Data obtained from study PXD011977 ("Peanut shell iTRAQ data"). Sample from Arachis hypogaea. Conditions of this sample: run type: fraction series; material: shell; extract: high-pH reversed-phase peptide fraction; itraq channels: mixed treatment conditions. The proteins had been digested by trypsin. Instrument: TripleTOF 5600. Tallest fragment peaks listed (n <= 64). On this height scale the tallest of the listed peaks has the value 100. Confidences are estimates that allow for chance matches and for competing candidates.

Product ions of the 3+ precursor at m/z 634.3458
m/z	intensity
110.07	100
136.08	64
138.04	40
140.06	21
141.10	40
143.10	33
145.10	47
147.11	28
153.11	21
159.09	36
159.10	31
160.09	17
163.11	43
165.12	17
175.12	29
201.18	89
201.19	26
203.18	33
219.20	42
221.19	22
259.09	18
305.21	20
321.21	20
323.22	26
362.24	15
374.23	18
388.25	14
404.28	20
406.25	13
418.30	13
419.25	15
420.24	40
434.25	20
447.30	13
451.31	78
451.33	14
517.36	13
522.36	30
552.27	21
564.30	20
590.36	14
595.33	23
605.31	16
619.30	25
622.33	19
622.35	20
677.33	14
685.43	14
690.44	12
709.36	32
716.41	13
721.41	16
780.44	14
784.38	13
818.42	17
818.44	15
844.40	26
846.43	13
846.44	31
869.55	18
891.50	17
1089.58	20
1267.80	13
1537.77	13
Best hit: [iTRAQ8plex]-TTDSHWALYAK[iTRAQ8plex]
Probability: 99%
Modifications: an iTRAQ 8-plex tag on the N-terminus and an iTRAQ 8-plex tag on K11
Monoisotopic mass: 1900.0304 Da
Matched intensity: 26%
Protein: Uncharacterized protein (Ahy_B03g062802, A0A444ZVR5)
Residues: 936-946
Peaks accounted for: 110.07 immonium H | 451.31 y1 | 136.08 immonium Y | 159.09 immonium W | 709.36 b4 | 522.36 y2 | 552.27 b7++ | 622.33 b3 | 869.55 y5 | 685.43 y3 | 846.43 b5